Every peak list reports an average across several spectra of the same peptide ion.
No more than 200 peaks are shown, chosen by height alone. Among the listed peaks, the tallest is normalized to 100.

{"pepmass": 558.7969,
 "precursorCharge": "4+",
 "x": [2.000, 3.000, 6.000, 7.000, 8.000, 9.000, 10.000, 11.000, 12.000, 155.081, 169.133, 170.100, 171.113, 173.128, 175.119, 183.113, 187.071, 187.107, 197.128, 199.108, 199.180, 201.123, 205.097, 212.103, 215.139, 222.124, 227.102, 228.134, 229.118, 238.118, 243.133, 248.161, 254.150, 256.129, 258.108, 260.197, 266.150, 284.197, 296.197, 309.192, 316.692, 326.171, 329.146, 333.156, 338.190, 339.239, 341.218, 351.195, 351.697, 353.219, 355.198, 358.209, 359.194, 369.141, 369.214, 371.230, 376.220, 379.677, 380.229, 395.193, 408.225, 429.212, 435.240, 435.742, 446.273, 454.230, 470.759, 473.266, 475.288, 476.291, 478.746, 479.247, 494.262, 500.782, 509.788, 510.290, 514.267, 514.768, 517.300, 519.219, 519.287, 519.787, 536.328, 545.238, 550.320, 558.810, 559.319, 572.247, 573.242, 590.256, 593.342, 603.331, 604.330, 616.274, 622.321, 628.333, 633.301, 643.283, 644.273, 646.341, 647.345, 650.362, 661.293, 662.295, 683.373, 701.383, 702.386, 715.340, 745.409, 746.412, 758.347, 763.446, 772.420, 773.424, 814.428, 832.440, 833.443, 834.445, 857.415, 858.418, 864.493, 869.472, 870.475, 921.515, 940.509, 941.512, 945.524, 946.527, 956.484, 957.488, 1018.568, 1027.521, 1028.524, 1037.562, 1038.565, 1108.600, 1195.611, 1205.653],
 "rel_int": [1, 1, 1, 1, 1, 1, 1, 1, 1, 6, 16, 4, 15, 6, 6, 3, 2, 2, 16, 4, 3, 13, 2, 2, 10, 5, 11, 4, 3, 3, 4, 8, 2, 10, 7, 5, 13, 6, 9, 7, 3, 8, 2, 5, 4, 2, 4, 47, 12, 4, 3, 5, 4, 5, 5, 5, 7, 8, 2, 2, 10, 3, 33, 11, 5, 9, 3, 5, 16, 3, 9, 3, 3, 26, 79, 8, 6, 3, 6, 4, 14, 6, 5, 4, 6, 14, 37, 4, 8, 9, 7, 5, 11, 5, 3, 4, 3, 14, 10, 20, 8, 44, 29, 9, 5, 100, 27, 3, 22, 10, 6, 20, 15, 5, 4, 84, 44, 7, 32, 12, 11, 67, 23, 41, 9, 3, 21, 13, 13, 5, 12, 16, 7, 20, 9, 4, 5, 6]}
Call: FGQGEAAPVVAPAPAPAPEVQTK 99%
Chemical formula: C101H158N26O31
Calculated monoisotopic mass: 2231.1586 Da
Bonds covered: 19 of 22
Source protein: Outer membrane protein A (ompA, P0A910)
Location: 191-213
Peak assignments:
int(PV-CO) 169.133
int(VA) 171.113
int(GE) 187.071
int(PV) 197.128
int(PE-CO) 199.108
int(EV-CO) 201.123
b2+ 205.097
int(PE) 227.102
int(VQ) 228.134
int(EV) 229.118
y2+ 248.161
int(GEA) 258.108
int(PAP) 266.150
int(PVV) 296.197
int(PEV) 326.171
int(GEAA) 329.146
b3+ 333.156
y6++ 351.195
y6++ 13C 351.697
y3-H2O+ 358.209
y3-NH3+ 359.194
y3+ 376.220
int(PAPE) 395.193
y8++ 435.240
y8++ 13C 435.742
int(PEVQ) 454.230
y9++ 470.759
y4+ 475.288
y4+ 13C 476.291
int(PAPEV) 494.262
b5+ 519.219
y10++ 519.287
y10++ 13C 519.787
b6-H2O+ 572.247
b6+ 590.256
y12++ 603.331
y5+ 604.330
int(PAPEVQ) 622.321
a7+ 633.301
b7-H2O+ 643.283
b7-NH3+ 644.273
b7+ 661.293
b7+ 13C 662.295
y6-H2O+ 683.373
y6+ 701.383
y6+ 13C 702.386
b8+ 758.347
y7+ 772.420
y7+ 13C 773.424
b9+ 857.415
b9+ 13C 858.418
y8+ 869.472
y8+ 13C 870.475
y9+ 940.509
y9+ 13C 941.512
b10+ 956.484
b10+ 13C 957.488
b11+ 1027.521
b11+ 13C 1028.524
y10+ 1037.562
y10+ 13C 1038.565
y11+ 1108.600
b13+ 1195.611
y12+ 1205.653

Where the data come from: The sample material stems from Escherichia coli. Which fragmentation method? HCD.